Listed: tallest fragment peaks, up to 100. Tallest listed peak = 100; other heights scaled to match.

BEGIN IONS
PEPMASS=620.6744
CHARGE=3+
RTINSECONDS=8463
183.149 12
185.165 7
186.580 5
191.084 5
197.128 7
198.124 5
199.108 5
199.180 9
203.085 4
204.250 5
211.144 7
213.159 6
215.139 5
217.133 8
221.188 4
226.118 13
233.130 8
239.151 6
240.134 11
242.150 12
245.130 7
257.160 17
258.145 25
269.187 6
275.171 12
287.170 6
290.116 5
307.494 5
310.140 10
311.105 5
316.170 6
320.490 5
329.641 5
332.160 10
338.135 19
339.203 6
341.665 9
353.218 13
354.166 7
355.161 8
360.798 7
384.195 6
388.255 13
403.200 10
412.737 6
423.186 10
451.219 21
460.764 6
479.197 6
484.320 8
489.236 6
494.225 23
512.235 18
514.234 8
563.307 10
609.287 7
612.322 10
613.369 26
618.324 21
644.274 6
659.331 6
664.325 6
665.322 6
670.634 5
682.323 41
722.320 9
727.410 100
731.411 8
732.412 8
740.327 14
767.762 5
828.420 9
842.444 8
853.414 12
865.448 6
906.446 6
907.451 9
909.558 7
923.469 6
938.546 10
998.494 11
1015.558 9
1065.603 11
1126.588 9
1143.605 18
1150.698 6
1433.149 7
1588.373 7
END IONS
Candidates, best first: {"RLTLENPLQLPAYM[+15.9949]GK": "99%"}
Mods: oxidation on M14
Mass error: +2.1 ppm
Cleavages seen: 8 of 15
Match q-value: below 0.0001
Protein: Chlorosome envelope protein X (csmX, Q8KEN5)
Location: 98-113
Protein's organism: Chlorobaculum tepidum
Precursor neutral mass: 1859.001 Da
Ions assigned: 514.234 y4, 682.323 y6, 341.665 y6(2+), 923.469 y8, 484.320 b4, 613.369 b5, 727.410 b6, 412.737 b7(2+), 1065.603 b9, 287.170 y3-CH4SO, 618.324 y6-CH4SO, 731.411 y7-CH4SO, 906.446 y8-NH3, 460.764 b8-NH3(2+), 332.160 int. PAY, 339.203 int. PLQ, 479.197 int. PAYM[+15.9949]

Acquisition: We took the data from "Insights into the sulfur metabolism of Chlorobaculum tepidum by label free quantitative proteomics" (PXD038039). The biological source of the sample is Chlorobaculum tepidum TLS. The proteins were cleaved with trypsin. Frag. method: HCD.